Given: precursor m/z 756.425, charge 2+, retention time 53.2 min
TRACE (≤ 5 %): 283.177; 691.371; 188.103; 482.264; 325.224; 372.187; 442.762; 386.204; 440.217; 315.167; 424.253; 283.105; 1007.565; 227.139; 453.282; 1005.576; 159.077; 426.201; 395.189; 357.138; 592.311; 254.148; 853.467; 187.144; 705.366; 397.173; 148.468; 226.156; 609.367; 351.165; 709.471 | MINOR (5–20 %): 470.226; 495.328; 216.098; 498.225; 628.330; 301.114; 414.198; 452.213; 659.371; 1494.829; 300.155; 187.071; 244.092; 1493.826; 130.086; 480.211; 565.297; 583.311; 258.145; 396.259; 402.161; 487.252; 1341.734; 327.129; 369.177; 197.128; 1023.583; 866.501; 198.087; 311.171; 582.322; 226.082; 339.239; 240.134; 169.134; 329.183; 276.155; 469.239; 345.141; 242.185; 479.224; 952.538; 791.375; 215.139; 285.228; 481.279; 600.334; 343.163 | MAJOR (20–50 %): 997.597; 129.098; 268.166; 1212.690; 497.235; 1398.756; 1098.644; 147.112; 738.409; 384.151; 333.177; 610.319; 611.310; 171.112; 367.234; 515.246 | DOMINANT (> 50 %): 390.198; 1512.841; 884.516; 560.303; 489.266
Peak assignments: 130.09 -> y1-NH3 | 147.11 -> y1 | 159.08 -> internal GE-CO | 169.13 -> internal PV-CO | 171.11 -> b2 | 187.07 -> internal GE | 187.14 -> internal TL-CO | 188.10 -> internal NT-CO | 197.13 -> internal PV | 198.09 -> internal NT-H2O | 215.14 -> internal TL | 216.10 -> internal NT | 226.08 -> internal EN-H2O | 226.16 -> internal KP | 242.19 -> internal LK | 244.09 -> internal EN | 258.15 -> y2-H2O | 268.17 -> internal PVA | 276.16 -> y2 | 283.11 -> internal GEN-H2O | 300.16 -> b3 | 301.11 -> internal GEN | 311.17 -> internal NTL-H2O | 315.17 -> y3-H2O | 325.22 -> internal KPV | 327.13 -> internal ENT-H2O | 329.18 -> internal NTL | 333.18 -> y3 | 339.24 -> internal LKP | 343.16 -> internal VGGE | 345.14 -> internal ENT | 367.23 -> internal PVAV | 372.19 -> y4-H2O | 386.20 -> a4 | 390.20 -> y4 | 396.26 -> internal KPVA | 397.17 -> b4-NH3 | 402.16 -> internal GENT | 414.20 -> b4 | 424.25 -> internal PVAVG | 442.76 -> y9^2+ | 481.28 -> internal PVAVGG | 487.25 -> a5 | 489.27 -> y5 | 497.24 -> b5-H2O | 515.25 -> b5 | 560.30 -> y6 | 600.33 -> a6 | 610.32 -> b6-H2O | 628.33 -> b6 | 659.37 -> y7 | 691.37 -> y14-NH3^2+ | 738.41 -> b7-H2O | 866.50 -> y9-H2O | 884.52 -> y9 | 952.54 -> b9 | 997.60 -> y10 | 1005.58 -> b10-H2O | 1023.58 -> b10 | 1098.64 -> y11 | 1212.69 -> y12 | 1341.73 -> y13 | 1398.76 -> y14
Best hit: LGENTLKPVAVGGEK (0.98)
Share of listed intensity explained: 71%; Cleavages seen: 13 of 14; Source protein: DUF4795 domain-containing protein (g.27942, A0A1B6GVF0); Residues whose order the peaks leave open: K7-P8

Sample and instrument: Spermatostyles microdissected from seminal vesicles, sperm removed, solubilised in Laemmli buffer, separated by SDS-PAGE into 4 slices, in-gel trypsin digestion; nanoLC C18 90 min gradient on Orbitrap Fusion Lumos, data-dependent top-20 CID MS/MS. Conditions of this sample: organism: Cuerna striata; material: spermatostyles (pooled from several males); extract: SDS-PAGE gel slice, in-gel tryptic digest; fraction: gel slice 3. The digestion used trypsin. Run on Orbitrap Fusion Lumos.